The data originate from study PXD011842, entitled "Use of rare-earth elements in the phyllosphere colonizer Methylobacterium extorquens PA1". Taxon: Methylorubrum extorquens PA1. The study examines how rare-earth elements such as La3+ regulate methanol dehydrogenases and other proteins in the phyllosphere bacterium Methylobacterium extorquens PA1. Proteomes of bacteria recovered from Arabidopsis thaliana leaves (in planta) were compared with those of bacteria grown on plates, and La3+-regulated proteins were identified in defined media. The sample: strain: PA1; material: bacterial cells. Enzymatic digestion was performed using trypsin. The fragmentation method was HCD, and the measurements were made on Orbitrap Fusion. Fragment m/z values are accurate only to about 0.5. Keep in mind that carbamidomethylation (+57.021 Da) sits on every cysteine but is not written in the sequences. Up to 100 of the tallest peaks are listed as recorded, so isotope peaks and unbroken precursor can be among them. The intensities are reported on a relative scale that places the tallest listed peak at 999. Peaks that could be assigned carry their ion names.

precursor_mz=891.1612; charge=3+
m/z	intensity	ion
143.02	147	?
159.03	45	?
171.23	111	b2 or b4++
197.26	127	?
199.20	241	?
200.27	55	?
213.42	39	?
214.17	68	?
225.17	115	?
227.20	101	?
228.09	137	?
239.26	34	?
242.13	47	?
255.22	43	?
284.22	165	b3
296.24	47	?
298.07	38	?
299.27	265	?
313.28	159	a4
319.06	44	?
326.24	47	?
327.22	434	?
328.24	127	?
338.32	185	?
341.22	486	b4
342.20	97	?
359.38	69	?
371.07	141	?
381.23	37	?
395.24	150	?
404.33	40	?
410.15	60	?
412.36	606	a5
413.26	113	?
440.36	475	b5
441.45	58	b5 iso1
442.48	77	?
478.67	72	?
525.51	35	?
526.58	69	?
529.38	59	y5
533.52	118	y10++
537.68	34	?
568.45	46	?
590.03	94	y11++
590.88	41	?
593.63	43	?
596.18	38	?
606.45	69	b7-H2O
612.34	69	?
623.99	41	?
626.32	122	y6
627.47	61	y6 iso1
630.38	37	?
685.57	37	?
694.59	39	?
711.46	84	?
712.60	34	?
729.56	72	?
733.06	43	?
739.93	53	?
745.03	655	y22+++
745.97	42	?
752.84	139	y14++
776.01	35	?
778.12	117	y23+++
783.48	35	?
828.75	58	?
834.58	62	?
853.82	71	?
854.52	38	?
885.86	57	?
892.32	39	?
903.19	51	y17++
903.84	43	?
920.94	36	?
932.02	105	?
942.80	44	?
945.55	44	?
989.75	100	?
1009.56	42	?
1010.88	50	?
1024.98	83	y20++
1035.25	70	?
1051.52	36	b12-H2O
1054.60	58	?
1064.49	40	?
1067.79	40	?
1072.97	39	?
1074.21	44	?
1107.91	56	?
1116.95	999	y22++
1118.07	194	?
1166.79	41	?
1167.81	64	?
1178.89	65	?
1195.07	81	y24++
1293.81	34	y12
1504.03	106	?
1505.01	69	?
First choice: GIIGVPSADGTTVPIDLPDVKPGLPSR [almost certain, 99%]
Mods: none
Calculated monoisotopic mass: 2670.4592 Da
Precursor error: +0.9 ppm
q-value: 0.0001